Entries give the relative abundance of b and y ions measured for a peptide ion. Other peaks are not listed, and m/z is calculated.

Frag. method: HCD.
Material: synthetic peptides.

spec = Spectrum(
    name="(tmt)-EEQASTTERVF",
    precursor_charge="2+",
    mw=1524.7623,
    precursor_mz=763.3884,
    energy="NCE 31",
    m_z=[166.09, 265.15, 359.21, 420.22, 421.26, 488.26, 550.30, 616.31, 631.31, 651.35, 680.85, 687.35, 752.39, 774.38, 839.43, 875.43, 910.46, 976.48, 1038.52, 1105.52, 1167.56],
    rel=[5, 6, 27, 3, 28, 28, 5, 25, 100, 6, 34, 26, 7, 26, 14, 20, 15, 11, 21, 20, 27],
    ann=["y1", "y2", "b1", "y7^2", "y3", "b2", "y4", "b3", "b9^2", "y5", "b10^2", "b4", "y6", "b5", "y7", "b6", "y8", "b7", "y9", "b8", "y10"]
)

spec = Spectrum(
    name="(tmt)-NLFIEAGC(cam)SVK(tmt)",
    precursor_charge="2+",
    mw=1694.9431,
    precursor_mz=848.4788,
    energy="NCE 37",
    m_z=[344.21, 376.28, 457.30, 475.34, 562.38, 604.37, 717.45, 722.41, 779.43, 846.49, 850.47, 917.53, 974.55, 979.51, 1092.59, 1134.58, 1221.61, 1239.66, 1320.68, 1352.74],
    rel=[100, 80, 84, 20, 22, 95, 38, 25, 39, 45, 44, 18, 9, 37, 22, 8, 7, 17, 3, 7],
    ann=["b1", "y1", "b2", "y2", "y3", "b3", "b4", "y4", "y5", "b5", "y6", "b6", "b7", "y7", "y8", "b8", "b9", "y9", "b10", "y10"]
)

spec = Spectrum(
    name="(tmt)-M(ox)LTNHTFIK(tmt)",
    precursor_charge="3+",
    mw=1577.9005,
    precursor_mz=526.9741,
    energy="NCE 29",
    m_z=[376.28, 421.72, 437.77, 472.25, 489.36, 545.78, 591.34, 602.32, 636.43, 705.38, 737.48, 842.44],
    rel=[48, 52, 13, 68, 65, 16, 6, 6, 100, 32, 45, 3],
    ann=["y1", "b5^2", "y5^2", "b6^2", "y2", "b7^2", "b3", "b8^2", "y3", "b4", "y4", "b5"]
)

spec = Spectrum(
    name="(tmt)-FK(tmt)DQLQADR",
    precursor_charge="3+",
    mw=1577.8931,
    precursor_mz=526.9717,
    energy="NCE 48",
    m_z=[175.12, 290.15, 361.18, 367.75, 377.24, 425.27, 489.29, 545.84, 601.84, 602.33, 609.87, 702.90, 730.38, 845.41, 849.52, 977.58],
    rel=[100, 6, 9, 6, 10, 78, 31, 8, 2, 8, 3, 2, 22, 5, 2, 1],
    ann=["y1", "y2", "y3", "b2^2", "b1", "b3^2", "b4^2", "b5^2", "y8^2", "y5", "b6^2", "b8^2", "y6", "y7", "b3", "b4"]
)

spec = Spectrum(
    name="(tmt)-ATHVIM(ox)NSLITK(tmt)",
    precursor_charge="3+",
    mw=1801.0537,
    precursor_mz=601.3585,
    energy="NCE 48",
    m_z=[270.16, 301.21, 319.69, 376.24, 376.28, 402.26, 449.75, 477.32, 539.31, 590.41, 638.38, 703.49, 751.47, 790.52, 904.57],
    rel=[50, 17, 22, 4, 30, 50, 5, 49, 100, 21, 26, 6, 6, 3, 2],
    ann=["b3^2", "b1", "b4^2", "b5^2", "y1", "b2", "b6^2", "y2", "b3", "y3", "b4", "y4", "b5", "y5", "y6"]
)

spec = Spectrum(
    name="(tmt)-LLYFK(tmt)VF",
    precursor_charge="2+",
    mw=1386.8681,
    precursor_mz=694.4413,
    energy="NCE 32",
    m_z=[343.25, 456.34, 562.37, 611.90, 619.40, 622.41, 766.47, 769.48, 932.54, 1045.63],
    rel=[100, 66, 83, 90, 43, 30, 16, 34, 47, 54],
    ann=["b1", "b2", "b5^2", "b6^2", "b3", "y3", "b4", "y4", "y5", "y6"]
)

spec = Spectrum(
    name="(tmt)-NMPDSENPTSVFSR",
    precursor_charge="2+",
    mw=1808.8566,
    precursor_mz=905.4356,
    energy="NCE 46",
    m_z=[175.12, 262.15, 344.21, 409.22, 475.25, 508.29, 572.31, 595.32, 687.33, 696.37, 774.37, 793.42, 903.41, 907.46, 1017.45, 1123.54, 1335.62],
    rel=[27, 7, 100, 6, 28, 4, 1, 5, 17, 1, 6, 7, 8, 3, 7, 5, 1],
    ann=["y1", "y2", "b1", "y3", "b2", "y4", "b3", "y5", "b4", "y6", "b5", "y7", "b6", "y8", "b7", "y10", "y12"]
)

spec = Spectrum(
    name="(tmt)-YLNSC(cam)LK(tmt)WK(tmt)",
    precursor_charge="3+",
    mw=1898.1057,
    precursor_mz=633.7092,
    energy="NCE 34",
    m_z=[376.28, 393.23, 460.31, 506.32, 516.85, 562.36, 596.87, 620.36, 640.38, 669.39, 697.40, 707.39, 753.95, 762.43, 867.42, 919.61],
    rel=[69, 68, 34, 35, 25, 84, 23, 19, 33, 100, 54, 14, 98, 31, 14, 9],
    ann=["y1", "b1", "y3^2", "b2", "y4^2", "y2", "y5^2", "b3", "y6^2", "b7^2", "y7^2", "b4", "y8^2", "b8^2", "b5", "y3"]
)